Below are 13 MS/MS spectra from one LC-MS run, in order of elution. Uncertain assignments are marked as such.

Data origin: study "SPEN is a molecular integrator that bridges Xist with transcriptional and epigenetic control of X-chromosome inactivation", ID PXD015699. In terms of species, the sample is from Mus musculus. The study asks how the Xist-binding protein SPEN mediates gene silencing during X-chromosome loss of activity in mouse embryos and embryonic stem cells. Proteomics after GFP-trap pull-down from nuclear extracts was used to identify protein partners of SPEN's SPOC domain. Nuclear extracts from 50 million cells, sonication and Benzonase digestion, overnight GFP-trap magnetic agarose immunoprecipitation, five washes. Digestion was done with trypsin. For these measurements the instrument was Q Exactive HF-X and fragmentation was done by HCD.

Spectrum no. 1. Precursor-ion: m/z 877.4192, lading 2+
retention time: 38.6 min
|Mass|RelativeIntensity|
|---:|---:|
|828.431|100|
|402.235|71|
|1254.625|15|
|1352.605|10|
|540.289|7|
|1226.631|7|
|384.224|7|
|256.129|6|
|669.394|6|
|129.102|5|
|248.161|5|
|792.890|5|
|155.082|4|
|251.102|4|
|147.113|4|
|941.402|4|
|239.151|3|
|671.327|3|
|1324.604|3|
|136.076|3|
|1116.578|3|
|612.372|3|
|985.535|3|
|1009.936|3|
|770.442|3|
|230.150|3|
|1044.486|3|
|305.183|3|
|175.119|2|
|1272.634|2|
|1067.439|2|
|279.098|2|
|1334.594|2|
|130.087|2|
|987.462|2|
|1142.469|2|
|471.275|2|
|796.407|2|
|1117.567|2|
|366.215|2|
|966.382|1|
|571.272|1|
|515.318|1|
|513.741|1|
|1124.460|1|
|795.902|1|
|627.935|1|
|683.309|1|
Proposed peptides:
1. VRTNS(+79.97)MGSATGPLPGTK - 95%
Chemical formula: C69H121N22O27PS | Bonds covered: 10 of 16
Matched peaks: y1-H2O at 129.102 | y1-NH3 at 130.087 | y1 at 147.113 | int GP at 155.082 | y2-H2O at 230.150 | b2-NH3 at 239.151 | y2 at 248.161 | int TGP at 256.129 | y3 at 305.183 | y4-H2O at 384.224 | y4 at 402.235 | y5 at 515.318 | b5-H3PO4 at 540.289 | b12-H3PO4++ at 571.272 | y6 at 612.372 | y7 at 669.394 | b6-H3PO4 at 671.327 | y8 at 770.442 | precursor-H3PO4++ at 828.431 | b9-H2O at 966.382 | y11 at 985.535 | b10-H3PO4 at 987.462 | b11-H3PO4 at 1044.486 | b10-H2O at 1067.439 | y12 at 1116.578 | b11-H2O at 1124.460 | b11 at 1142.469 | b13-H3PO4 at 1254.625 | a13 at 1324.604 | b13-H2O at 1334.594 | b13 at 1352.605

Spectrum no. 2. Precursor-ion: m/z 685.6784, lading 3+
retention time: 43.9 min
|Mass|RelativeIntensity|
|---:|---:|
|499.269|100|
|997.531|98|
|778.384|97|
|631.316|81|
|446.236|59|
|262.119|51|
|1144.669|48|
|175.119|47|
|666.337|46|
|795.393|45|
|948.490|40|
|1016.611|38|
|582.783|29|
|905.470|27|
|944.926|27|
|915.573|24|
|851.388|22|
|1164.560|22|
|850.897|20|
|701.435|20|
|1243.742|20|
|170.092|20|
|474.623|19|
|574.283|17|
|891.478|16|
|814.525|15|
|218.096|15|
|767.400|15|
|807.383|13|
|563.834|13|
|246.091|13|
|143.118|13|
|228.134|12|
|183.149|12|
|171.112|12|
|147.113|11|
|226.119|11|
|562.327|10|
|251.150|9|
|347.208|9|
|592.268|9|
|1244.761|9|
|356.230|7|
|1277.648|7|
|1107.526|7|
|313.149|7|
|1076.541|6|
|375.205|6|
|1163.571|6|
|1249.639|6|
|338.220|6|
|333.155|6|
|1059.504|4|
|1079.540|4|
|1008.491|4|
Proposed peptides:
1. NMGPR(+14.02)PGAPSQGLFGQPSSR - 80%
Matched peaks: int GL-CO at 143.118 | int GL at 171.112 | y1 at 175.119 | a2 at 218.096 | int QP at 226.119 | b2 at 246.091 | int PSQ at 313.149 | int FGQ at 333.155 | int GLFG at 375.205 | y4 at 446.236 | b12++ at 582.783 | y6 at 631.316 | y13++ at 666.337 | a8 at 767.400 | y7 at 778.384 | b8 at 795.393 | y18++ at 905.470 | y9 at 948.490 | y10 at 1076.541 | a11 at 1079.540 | b11 at 1107.526 | y11 at 1163.571 | b12 at 1164.560 | a13 at 1249.639 | b13 at 1277.648

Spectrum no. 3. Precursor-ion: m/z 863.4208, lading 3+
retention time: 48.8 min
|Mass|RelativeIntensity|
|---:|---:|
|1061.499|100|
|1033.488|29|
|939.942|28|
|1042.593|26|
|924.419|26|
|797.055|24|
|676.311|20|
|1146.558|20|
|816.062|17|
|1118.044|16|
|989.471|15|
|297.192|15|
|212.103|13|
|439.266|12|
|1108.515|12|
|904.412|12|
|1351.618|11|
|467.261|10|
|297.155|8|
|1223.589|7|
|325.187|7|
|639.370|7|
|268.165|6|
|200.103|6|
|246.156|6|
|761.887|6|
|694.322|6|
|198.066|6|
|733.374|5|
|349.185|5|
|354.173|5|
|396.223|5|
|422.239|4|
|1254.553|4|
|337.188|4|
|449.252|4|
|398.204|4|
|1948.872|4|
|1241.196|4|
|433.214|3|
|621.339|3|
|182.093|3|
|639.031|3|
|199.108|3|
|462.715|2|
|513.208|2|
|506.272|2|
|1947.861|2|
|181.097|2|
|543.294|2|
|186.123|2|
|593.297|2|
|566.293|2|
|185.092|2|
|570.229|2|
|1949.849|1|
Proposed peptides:
1. AAGPGLGSVAMGPR(+14.02)QHYPYGGPYDR - 35%
Matched peaks: b3-H2O at 182.093 | b3 at 200.103 | int GPG at 212.103 | int PGL at 268.165 | b4 at 297.155 | int GPGL at 325.187 | b5 at 354.173 | a6 at 439.266 | b6-H2O at 449.252 | y8++ at 462.715 | b6 at 467.261 | b7-H2O at 506.272 | b8-H2O at 593.297 | y22+++ at 797.055 | y23+++ at 816.062 | y15++ at 904.412 | y8 at 924.419 | y16++ at 939.942 | y17++ at 989.471 | y19++ at 1061.499 | y20++ at 1118.044 | y21++ at 1146.558 | y23++ at 1223.589

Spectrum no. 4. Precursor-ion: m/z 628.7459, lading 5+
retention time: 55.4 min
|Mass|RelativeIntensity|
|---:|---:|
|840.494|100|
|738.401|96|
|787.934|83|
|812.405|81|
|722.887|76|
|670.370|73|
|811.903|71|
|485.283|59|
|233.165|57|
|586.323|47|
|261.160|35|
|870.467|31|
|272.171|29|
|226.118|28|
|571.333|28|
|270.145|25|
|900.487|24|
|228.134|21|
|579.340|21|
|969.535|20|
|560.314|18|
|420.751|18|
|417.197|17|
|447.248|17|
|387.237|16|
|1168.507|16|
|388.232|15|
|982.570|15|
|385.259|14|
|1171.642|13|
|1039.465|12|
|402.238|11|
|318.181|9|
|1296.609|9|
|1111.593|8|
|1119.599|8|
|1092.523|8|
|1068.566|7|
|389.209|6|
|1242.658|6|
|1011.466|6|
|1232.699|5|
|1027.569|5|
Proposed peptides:
1. TLVLNRGEVHLNEVPQPASGEGTNIKLPR isolated at M+1 - 90%
Chemical formula: C136H228N42O43 | Bonds covered: 11 of 28 | Protein: Little elongation complex subunit 1 (Ice1, E9Q286)
Matched peaks: y2 at 272.171 | y3 at 385.259 | y13+++ at 447.248 | b10++ at 560.314 | y11++ at 586.323 | y13++ at 670.370 | b13++ at 738.401 | b14++ at 787.934 | b16++ at 900.487 | b9 at 982.570 | y9 at 1027.569 | y21-H2O++ at 1119.599 | y11 at 1171.642 | b11 at 1232.699 | y12 at 1242.658

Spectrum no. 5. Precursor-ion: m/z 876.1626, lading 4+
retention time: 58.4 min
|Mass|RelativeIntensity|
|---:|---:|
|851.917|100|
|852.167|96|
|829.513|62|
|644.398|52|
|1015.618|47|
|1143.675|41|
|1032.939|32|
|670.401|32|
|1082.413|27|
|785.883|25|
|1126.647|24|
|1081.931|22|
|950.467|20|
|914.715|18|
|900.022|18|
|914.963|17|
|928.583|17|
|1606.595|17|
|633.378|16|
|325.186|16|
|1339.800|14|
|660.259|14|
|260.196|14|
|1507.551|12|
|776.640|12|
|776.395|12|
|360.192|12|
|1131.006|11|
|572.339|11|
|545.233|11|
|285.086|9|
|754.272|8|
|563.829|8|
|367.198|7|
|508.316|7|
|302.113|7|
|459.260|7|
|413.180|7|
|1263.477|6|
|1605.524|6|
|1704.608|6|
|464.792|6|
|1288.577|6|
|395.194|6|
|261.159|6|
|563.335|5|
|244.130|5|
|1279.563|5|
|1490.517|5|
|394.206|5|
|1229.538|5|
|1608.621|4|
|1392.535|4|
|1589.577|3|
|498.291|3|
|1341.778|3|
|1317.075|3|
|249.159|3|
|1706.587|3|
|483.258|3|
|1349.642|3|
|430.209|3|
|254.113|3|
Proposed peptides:
1. WDKDDFES(+79.97)EEEDVKTTQPVQSVGKPSSIIK - 90%
Chemical formula: C149H234N37O58P | Bonds covered: 14 of 29 | Protein: Rbbp6 protein (Rbbp6, A0PJG9)
Matched peaks: int DK at 244.130 | y2 at 260.196 | b2 at 302.113 | int QPV at 325.186 | b3-NH3 at 413.180 | b3 at 430.209 | y9++ at 464.792 | int PSSII at 498.291 | y10++ at 508.316 | b4 at 545.233 | y11-H2O++ at 563.335 | y11-NH3++ at 563.829 | y11++ at 572.339 | y6 at 644.398 | b5 at 660.259 | y13++ at 670.401 | b12-H3PO4++ at 754.272 | y8 at 829.513 | y9 at 928.583 | y10 at 1015.618 | b17-H3PO4++ at 1032.939 | b17++ at 1081.931 | y11-NH3 at 1126.647 | b19-H3PO4++ at 1131.006 | y11 at 1143.675 | b10-H3PO4 at 1263.477 | y13 at 1339.800 | b11-H3PO4 at 1392.535 | b11 at 1490.517 | b12-H3PO4 at 1507.551 | b12 at 1605.524 | b13-H3PO4 at 1606.595 | b13 at 1704.608

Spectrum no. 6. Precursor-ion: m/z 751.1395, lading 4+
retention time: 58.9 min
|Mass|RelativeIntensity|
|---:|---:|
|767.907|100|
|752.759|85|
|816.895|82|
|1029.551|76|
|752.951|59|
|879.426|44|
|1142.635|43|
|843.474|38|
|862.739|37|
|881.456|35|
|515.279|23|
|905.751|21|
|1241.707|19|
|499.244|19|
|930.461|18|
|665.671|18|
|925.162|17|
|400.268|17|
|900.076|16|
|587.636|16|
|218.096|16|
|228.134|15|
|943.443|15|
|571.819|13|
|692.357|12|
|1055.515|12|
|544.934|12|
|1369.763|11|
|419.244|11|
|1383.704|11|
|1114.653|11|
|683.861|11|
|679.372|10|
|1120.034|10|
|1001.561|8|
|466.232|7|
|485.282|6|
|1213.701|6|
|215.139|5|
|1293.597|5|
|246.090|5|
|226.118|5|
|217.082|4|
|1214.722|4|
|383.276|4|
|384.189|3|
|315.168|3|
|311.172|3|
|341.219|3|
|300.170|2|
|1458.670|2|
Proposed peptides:
1. LIRPEYAWIVQPASGAVSDRPGAS(+79.97)PKR - 65%
2. LIRPEYAWIVQPAS(+79.97)GAVSDRPGASPKR - 15%
3. LIRPEYAWIVQPASGAVS(+79.97)DRPGASPKR - 10%
Protein: Nuclear pore complex protein Nup160 (Nup160, Q9Z0W3)
Matched peaks (top candidate): int QP at 226.118 | int VQ at 228.134 | int WI at 300.170 | int SGAV at 315.168 | int IVQ at 341.219 | b3 at 383.276 | int QPAS at 384.189 | y3 at 400.268 | y8-NH3++ at 466.232 | b8++ at 515.279 | y16+++ at 544.934 | b9++ at 571.819 | y14-H3PO4++ at 683.861 | y16-H3PO4++ at 767.907 | y16++ at 816.895 | b7 at 843.474 | y18++ at 930.461 | a8 at 1001.561 | b8 at 1029.551 | b9 at 1142.635 | b10 at 1241.707 | b11 at 1369.763

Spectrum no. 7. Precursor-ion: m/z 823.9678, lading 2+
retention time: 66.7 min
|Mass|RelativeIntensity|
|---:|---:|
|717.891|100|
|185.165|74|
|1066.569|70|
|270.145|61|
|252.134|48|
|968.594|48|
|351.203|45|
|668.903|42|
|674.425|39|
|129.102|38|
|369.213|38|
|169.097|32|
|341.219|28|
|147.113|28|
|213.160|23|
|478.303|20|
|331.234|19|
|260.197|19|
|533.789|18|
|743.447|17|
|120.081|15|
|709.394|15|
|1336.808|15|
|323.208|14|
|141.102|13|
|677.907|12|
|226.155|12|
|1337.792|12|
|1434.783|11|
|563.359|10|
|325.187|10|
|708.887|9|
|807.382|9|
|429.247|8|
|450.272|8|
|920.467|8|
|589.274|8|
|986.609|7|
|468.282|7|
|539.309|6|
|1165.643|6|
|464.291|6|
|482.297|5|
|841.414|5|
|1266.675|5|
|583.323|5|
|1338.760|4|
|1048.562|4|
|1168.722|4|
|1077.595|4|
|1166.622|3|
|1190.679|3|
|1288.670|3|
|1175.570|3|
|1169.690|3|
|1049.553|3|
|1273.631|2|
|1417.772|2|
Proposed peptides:
1. VIPATVPKS(+79.97)PVFALK - 99%
Chemical formula: C76H128N17O21P | Bonds covered: 9 of 14 | Protein: Targeting protein for Xklp2 (Tpx2, A2APB8)
Matched peaks: imm(F) at 120.081 | y1-H2O at 129.102 | int PA-CO at 141.102 | y1 at 147.113 | int PA at 169.097 | a2 at 185.165 | b2 at 213.160 | int PK at 226.155 | int PAT-H2O at 252.134 | y2 at 260.197 | int PAT at 270.145 | y3 at 331.234 | int PATV at 369.213 | b5-H2O at 464.291 | y4 at 478.303 | b5 at 482.297 | y9++ at 533.789 | b6-H2O at 563.359 | y10++ at 583.323 | int PKS(+79.97)PV at 589.274 | y13-H3PO4++ at 668.903 | y6 at 674.425 | y13-H2O++ at 708.887 | y13-H2O++ 13C at 709.394 | y13++ at 717.891 | y7-H3PO4 at 743.447 | y9-H3PO4 at 968.594 | y9-H2O at 1048.562 | y9-NH3 at 1049.553 | y9 at 1066.569 | y10 at 1165.643 | y11 at 1266.675 | y13-H3PO4 at 1336.808 | y13 at 1434.783

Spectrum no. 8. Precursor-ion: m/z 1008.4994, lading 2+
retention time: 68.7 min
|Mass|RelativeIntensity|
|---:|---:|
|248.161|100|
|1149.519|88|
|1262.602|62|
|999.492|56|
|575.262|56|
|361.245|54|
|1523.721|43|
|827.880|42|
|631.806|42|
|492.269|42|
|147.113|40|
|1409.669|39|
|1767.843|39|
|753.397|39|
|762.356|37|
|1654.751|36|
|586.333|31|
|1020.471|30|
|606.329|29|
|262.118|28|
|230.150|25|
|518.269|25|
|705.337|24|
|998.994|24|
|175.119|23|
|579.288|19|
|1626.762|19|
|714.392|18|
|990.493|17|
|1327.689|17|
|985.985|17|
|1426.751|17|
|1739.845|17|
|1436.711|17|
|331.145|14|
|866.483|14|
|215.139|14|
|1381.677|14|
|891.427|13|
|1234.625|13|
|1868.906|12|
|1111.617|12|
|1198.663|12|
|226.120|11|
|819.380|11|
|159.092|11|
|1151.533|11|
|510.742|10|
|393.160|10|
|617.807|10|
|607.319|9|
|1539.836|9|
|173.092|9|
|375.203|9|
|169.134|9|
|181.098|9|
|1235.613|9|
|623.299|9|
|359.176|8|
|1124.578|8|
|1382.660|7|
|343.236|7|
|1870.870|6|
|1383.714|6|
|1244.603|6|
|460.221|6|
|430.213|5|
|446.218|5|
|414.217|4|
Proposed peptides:
1. TAYRSPNTEEIFNMLTK isolated at M+1 - 99%
Chemical formula: C88H139N23O29S | Bonds covered: 11 of 16
Matched peaks: y1 at 147.113 | b2 at 173.092 | int LT at 215.139 | y2-H2O at 230.150 | y2 at 248.161 | int FN at 262.118 | y3-H2O at 343.236 | int NML at 359.176 | y3 at 361.245 | int IFN at 375.203 | int FNM at 393.160 | b8++ at 446.218 | int NMLT at 460.221 | b9++ at 510.742 | b10++ at 575.262 | b5 at 579.288 | y5 at 606.329 | b11++ at 631.806 | b12++ at 705.337 | y6 at 753.397 | b13++ at 762.356 | b14++ at 827.880 | y7 at 866.483 | b8 at 891.427 | precursor-H2O++ at 998.994 | precursor-NH3++ at 999.492 | b9 at 1020.471 | y9 at 1124.578 | b10 at 1149.519 | b11-H2O at 1244.603 | b11 at 1262.602 | a12 at 1381.677 | b12 at 1409.669 | y12 at 1436.711 | b13 at 1523.721 | a14 at 1626.762 | b14 at 1654.751 | a15 at 1739.845 | b15 at 1767.843

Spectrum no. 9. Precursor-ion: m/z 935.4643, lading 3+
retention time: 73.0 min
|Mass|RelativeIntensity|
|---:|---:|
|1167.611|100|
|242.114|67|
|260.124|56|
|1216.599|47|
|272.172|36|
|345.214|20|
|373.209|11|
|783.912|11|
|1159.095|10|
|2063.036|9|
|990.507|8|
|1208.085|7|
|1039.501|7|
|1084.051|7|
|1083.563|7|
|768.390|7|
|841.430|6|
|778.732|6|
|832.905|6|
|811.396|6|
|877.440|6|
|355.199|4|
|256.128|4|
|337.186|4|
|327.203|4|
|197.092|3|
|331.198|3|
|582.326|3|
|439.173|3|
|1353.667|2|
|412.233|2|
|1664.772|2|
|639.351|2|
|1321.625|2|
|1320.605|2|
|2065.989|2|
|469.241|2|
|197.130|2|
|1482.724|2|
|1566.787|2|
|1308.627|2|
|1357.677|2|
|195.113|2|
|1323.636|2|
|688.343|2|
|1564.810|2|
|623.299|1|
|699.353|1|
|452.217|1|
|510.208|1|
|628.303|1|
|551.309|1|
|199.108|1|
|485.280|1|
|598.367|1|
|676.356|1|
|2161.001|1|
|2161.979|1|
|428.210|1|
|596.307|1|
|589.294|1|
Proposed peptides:
1. TSAIPASVNLADSRTPAAAAAMNLAS(+79.97)PR - 90%
Chemical formula: C114H195N36O42PS | Bonds covered: 11 of 27 | Protein: Serine/arginine repetitive matrix protein 2 (Srrm2, Q8BTI8)
Matched peaks: int TP at 199.108 | b3-H2O at 242.114 | int PAS at 256.128 | b3 at 260.124 | y2 at 272.172 | int VNL at 327.203 | a4 at 345.214 | b4-H2O at 355.199 | b4 at 373.209 | y4-H3PO4 at 412.233 | y3 at 439.173 | int PASVN at 469.241 | y4 at 510.208 | int PASVNL at 582.326 | y5 at 623.299 | y6-H3PO4 at 639.351 | y16-H3PO4++ at 783.912 | y16++ at 832.905 | b9 at 841.430 | y20-H3PO4++ at 990.507 | y20++ at 1039.501 | y22-H3PO4++ at 1083.563 | y24-H3PO4++ at 1167.611 | y24-NH3++ at 1208.085 | y24++ at 1216.599 | y26++ at 1308.627 | y13 at 1320.605 | b16-NH3 at 1564.810 | y16-H3PO4 at 1566.787 | y16 at 1664.772

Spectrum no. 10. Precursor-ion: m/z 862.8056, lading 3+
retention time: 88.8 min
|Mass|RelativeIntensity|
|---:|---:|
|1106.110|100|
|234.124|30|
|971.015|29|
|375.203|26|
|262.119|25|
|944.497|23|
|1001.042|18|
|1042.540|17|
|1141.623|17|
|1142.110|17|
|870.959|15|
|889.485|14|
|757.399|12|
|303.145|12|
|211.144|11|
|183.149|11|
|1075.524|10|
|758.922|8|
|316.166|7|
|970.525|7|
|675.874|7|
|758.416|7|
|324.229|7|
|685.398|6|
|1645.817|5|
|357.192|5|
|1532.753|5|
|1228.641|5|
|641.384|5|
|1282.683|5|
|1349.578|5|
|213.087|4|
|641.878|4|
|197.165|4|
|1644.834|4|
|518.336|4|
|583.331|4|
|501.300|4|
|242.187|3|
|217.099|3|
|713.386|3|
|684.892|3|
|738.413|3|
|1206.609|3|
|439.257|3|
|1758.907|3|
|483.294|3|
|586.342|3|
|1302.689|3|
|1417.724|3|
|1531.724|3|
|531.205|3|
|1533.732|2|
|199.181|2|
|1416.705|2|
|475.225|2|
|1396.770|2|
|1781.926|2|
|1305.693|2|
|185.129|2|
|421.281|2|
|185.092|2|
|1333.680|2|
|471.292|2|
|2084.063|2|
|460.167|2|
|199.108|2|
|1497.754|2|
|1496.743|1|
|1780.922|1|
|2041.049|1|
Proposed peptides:
1. NFLPILFNLYGQPVAAGEAAAPRR isolated at M+1 - 90%
Chemical formula: C120H185N33O31 | Bonds covered: 9 of 23 | Protein: RRP12-like protein (Rrp12, Q6P5B0)
Matched peaks: int LP-CO at 183.149 | int LP at 211.144 | a2 at 234.124 | b2 at 262.119 | int LPI at 324.229 | b3-H2O at 357.192 | b3 at 375.203 | y12++ at 583.331 | y6 at 641.384 | y14++ at 675.874 | y15++ at 757.399 | y17++ at 870.959 | y18++ at 944.497 | y19++ at 1001.042 | y21++ at 1106.110

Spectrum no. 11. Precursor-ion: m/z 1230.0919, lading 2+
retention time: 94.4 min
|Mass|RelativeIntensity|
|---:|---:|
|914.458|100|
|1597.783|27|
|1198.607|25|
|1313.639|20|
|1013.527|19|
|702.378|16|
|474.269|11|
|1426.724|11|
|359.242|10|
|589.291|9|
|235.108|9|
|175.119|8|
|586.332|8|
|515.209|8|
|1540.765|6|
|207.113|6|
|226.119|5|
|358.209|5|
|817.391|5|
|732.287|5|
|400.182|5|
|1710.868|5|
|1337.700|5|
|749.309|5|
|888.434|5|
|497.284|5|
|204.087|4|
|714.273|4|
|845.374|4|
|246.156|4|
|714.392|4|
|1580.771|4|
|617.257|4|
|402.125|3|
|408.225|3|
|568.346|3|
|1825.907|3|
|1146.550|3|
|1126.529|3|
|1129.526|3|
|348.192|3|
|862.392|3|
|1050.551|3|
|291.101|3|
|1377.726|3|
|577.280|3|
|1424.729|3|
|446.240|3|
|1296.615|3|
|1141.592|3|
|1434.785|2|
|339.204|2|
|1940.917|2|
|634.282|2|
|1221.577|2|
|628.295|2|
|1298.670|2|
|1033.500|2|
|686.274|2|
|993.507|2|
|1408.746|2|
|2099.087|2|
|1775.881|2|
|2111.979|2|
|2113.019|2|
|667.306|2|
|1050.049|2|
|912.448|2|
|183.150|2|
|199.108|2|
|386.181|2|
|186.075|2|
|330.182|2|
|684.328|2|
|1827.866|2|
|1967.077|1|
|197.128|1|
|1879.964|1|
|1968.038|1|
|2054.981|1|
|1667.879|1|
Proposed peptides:
1. SFLGNDDIGNLDGQVPDLDDLAR - 75%
Matched peaks: y1 at 175.119 | int VP at 197.128 | a2 at 207.113 | b2 at 235.108 | y2 at 246.156 | b3-H2O at 330.182 | b3 at 348.192 | y3 at 359.242 | int LGND at 400.182 | int GNDD at 402.125 | y4 at 474.269 | y5 at 589.291 | b6-NH3 at 617.257 | b6 at 634.282 | y6 at 702.378 | b7-NH3 at 732.287 | b7 at 749.309 | b8-NH3 at 845.374 | b8 at 862.392 | y8 at 914.458 | y9 at 1013.527 | b11-NH3 at 1129.526 | y10 at 1141.592 | b11 at 1146.550 | y11 at 1198.607 | precursor-NH3++ at 1221.577 | y12-NH3 at 1296.615 | y12 at 1313.639 | y13 at 1426.724 | y14 at 1540.765 | y15-NH3 at 1580.771 | y15 at 1597.783 | y16 at 1710.868 | y17 at 1825.907 | y18 at 1940.917 | y19 at 2054.981 | y20 at 2111.979

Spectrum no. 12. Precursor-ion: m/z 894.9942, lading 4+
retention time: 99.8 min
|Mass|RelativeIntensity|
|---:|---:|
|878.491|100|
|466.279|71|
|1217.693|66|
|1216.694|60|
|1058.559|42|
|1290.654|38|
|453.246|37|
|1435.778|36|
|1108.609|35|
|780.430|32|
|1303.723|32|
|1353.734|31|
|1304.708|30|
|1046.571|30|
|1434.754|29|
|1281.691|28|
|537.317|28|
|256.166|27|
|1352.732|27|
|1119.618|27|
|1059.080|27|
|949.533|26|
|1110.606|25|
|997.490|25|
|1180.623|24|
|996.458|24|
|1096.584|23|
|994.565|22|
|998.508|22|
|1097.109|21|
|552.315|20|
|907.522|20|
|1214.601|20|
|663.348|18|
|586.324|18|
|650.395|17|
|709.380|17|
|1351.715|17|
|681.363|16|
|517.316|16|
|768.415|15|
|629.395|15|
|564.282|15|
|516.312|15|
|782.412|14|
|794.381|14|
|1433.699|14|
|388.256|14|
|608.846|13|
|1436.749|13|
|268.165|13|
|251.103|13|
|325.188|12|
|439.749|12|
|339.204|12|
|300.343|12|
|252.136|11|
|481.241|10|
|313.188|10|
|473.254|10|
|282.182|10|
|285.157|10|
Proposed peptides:
1. AIALGEGPALPAGVQVPTGPQTVM(+15.99)SPGLAPMLAPPPR isolated at M+2 - 80%
Matched peaks: b3 at 256.166 | int PGL at 268.165 | int PAL at 282.182 | int GVQ at 285.157 | int QVP at 325.188 | int GPAL at 339.204 | y8++ at 439.749 | int PAGVQ at 453.246 | y4 at 466.279 | int PTGPQ at 481.241 | y5 at 537.317 | int PAGVQV at 552.315 | y12++ at 608.846 | y6 at 650.395 | b8 at 709.380 | b9 at 780.430 | y8 at 878.491 | y9 at 949.533 | y11 at 1119.618 | y12 at 1216.694 | b14 at 1217.693 | y13 at 1303.723

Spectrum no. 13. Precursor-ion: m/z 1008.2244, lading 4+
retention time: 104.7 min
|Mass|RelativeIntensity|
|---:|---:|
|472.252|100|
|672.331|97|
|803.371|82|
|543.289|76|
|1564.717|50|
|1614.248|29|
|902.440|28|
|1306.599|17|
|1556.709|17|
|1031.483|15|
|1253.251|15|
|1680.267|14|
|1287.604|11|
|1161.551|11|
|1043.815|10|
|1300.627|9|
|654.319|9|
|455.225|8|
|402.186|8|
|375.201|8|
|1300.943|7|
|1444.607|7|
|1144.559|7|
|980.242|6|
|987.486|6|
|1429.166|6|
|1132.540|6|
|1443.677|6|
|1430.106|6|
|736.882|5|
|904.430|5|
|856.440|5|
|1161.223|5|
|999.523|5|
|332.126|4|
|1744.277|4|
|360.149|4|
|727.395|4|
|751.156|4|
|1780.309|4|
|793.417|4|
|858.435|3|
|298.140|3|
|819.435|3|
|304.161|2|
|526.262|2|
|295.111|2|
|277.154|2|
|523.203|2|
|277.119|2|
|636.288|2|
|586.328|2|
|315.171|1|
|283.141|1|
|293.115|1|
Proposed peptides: unassigned